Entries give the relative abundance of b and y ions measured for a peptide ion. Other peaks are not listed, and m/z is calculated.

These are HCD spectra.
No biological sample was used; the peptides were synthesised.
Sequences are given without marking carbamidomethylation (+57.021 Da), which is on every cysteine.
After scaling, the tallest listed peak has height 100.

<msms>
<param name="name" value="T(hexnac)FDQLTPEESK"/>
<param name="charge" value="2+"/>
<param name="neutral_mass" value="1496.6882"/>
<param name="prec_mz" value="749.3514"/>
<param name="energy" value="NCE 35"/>
<moz>234.145 363.187 589.283 690.330 803.415 931.473 1046.500</moz>
<ab>4 5 100 31 15 4 15</ab>
<ion>"y(2)" "y(3)" "y(5)" "y(6)" "y(7)" "y(8)" "y(9)"</ion>
</msms>

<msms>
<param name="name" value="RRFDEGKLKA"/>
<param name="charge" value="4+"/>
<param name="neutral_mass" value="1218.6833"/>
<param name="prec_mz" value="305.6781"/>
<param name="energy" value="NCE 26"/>
<moz>157.108 218.150 230.643 258.679 288.156 297.159 313.210 331.234 334.854 352.677 377.552 381.188 445.236 501.778 575.305</moz>
<ab>3 12 2 11 100 3 1 12 7 23 8 22 33 3 1</ab>
<ion>"b(2)++" "y(2)" "b(3)++" "y(5)++" "b(4)++" "b(7)+++" "b(2)" "y(3)" "b(8)+++" "b(5)++" "b(9)+++" "b(6)++" "b(7)++" "b(8)++" "b(4)"</ion>
</msms>

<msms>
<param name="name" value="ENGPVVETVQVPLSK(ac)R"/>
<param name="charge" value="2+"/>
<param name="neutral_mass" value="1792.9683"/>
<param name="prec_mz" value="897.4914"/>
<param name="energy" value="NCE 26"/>
<moz>175.119 345.224 432.257 497.235 545.341 596.304 642.393 725.346 741.462 747.438 775.949 810.436 826.394 869.520 925.463 968.589 1053.521 1069.636 1152.589 1198.679 1297.747 1396.816 1493.869 1550.890</moz>
<ab>5 2 5 6 2 8 100 4 24 10 8 1 3 41 4 21 5 42 9 71 34 3 2 1</ab>
<ion>"y(1)" "y(2)" "y(3)" "b(5)" "y(4)" "b(6)" "y(5)" "b(7)" "y(6)" "y(13)++" "y(14)++" "b(15)++" "b(8)" "y(7)" "b(9)" "y(8)" "b(10)" "y(9)" "b(11)" "y(10)" "y(11)" "y(12)" "y(13)" "y(14)"</ion>
</msms>

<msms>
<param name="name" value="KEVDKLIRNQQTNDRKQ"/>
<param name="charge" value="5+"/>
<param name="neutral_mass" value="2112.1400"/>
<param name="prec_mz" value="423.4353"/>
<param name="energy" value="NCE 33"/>
<moz>147.076 216.140 258.145 273.653 275.171 330.675 357.213 366.221 381.199 408.907 429.889 431.272 445.228 467.583 472.240 485.276 505.278 546.299 547.976 548.827 566.279 586.319 600.335 612.857 613.666 619.341 644.329 660.342 662.356 676.886 700.871 757.413 761.390</moz>
<ab>32 51 7 7 4 7 18 4 19 15 18 12 4 100 26 4 54 21 9 6 6 13 9 7 6 9 16 29 3 1 18 12 22</ab>
<ion>"y(1)" "y(3)++" "b(2)" "y(4)++" "y(2)" "y(5)++" "b(3)" "b(9)+++" "y(6)++" "b(10)+++" "y(10)+++" "y(3)" "y(7)++" "y(11)+++" "b(4)" "b(12)+++" "y(12)+++" "y(4)" "y(13)+++" "b(9)++" "y(9)++" "y(14)+++" "b(5)" "b(10)++" "b(15)+++" "y(15)+++" "y(10)++" "y(5)" "y(16)+++" "b(11)++" "y(11)++" "y(12)++" "y(6)"</ion>
</msms>

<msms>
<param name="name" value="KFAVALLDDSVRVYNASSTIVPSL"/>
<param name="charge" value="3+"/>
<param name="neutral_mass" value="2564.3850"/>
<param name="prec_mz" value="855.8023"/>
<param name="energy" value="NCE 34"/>
<moz>132.102 219.134 276.171 316.187 347.208 415.255 446.276 517.313 630.397 707.906 743.481 789.438 846.459 858.508 881.978 925.494 969.010 988.531 1019.534 1076.076 1125.610</moz>
<ab>2 15 2 100 3 7 6 4 6 1 4 2 6 2 7 5 2 2 7 5 3</ab>
<ion>"y(1)" "y(2)" "b(2)" "y(3)" "b(3)" "y(4)" "b(4)" "b(5)" "b(6)" "b(13)++" "b(7)" "b(14)++" "b(15)++" "b(8)" "b(16)++" "b(17)++" "b(18)++" "y(10)" "b(19)++" "b(20)++" "b(21)++"</ion>
</msms>

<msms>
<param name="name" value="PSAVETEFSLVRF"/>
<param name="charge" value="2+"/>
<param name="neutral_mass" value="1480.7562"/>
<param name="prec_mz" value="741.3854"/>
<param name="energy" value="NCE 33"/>
<moz>185.092 256.129 322.187 355.198 421.256 484.240 534.340 585.288 621.372 658.846 714.330 768.440 861.399 897.483 998.531 1127.573 1226.642 1297.679 1384.711</moz>
<ab>42 100 13 37 8 16 7 4 22 4 3 35 1 25 63 80 31 32 35</ab>
<ion>"b(2)" "b(3)" "y(2)" "b(4)" "y(3)" "b(5)" "y(4)" "b(6)" "y(5)" "b(12)++" "b(7)" "y(6)" "b(8)" "y(7)" "y(8)" "y(9)" "y(10)" "y(11)" "y(12)"</ion>
</msms>

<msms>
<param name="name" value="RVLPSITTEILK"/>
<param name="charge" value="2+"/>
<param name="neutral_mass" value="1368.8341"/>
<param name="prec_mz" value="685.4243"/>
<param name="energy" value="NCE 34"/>
<moz>147.113 256.177 260.197 333.719 369.261 373.281 384.242 434.766 499.287 502.324 553.346 555.830 603.371 666.430 704.419 767.477 868.525 997.568 1001.588 1110.652 1213.740 1223.736</moz>
<ab>34 2 37 2 9 9 6 2 3 3 10 2 3 20 3 13 11 100 5 41 1 19</ab>
<ion>"y(1)" "b(2)" "y(2)" "b(6)++" "b(3)" "y(3)" "b(7)++" "b(8)++" "b(9)++" "y(4)" "b(5)" "b(10)++" "y(5)" "b(6)" "y(6)" "b(7)" "b(8)" "b(9)" "y(9)" "b(10)" "y(11)" "b(11)"</ion>
</msms>

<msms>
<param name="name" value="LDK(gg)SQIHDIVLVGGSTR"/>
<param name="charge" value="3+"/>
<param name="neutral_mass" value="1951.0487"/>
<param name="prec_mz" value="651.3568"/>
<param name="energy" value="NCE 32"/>
<moz>175.119 229.118 420.220 468.749 471.256 477.242 526.262 558.288 576.310 577.320 582.804 632.338 686.347 688.880 689.394 741.407 788.462 799.431 862.476 901.547 919.990 936.490 1016.573 1051.517 1153.632 1164.601 1263.669 1266.716</moz>
<ab>19 12 14 12 14 96 56 4 91 29 27 22 6 7 100 17 59 7 18 23 25 7 40 12 20 9 11 5</ab>
<ion>"y(1)" "b(2)" "y(4)" "b(7)++" "b(3)" "y(5)" "b(8)++" "b(4)" "y(6)" "y(11)++" "b(9)++" "b(10)++" "b(5)" "b(11)++" "y(7)" "y(14)++" "y(8)" "b(6)" "y(15)++" "y(9)" "y(16)++" "b(7)" "y(10)" "b(8)" "y(11)" "b(9)" "b(10)" "y(12)"</ion>
</msms>

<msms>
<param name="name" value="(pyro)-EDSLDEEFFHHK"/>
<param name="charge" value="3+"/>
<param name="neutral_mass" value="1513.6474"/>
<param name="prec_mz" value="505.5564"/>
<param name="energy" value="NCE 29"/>
<moz>147.113 227.066 284.172 284.653 314.098 358.187 421.231 422.709 427.182 487.230 542.209 544.743 568.299 601.285 644.801 702.315 715.367 844.410 973.453 1088.480</moz>
<ab>5 10 12 1 6 4 9 7 2 16 1 100 10 19 12 1 11 6 2 3</ab>
<ion>"y(1)" "b(2)" "y(2)" "y(4)++" "b(3)" "y(5)++" "y(3)" "y(6)++" "b(4)" "y(7)++" "b(5)" "y(8)++" "y(4)" "y(9)++" "y(10)++" "y(11)++" "y(5)" "y(6)" "y(7)" "y(8)"</ion>
</msms>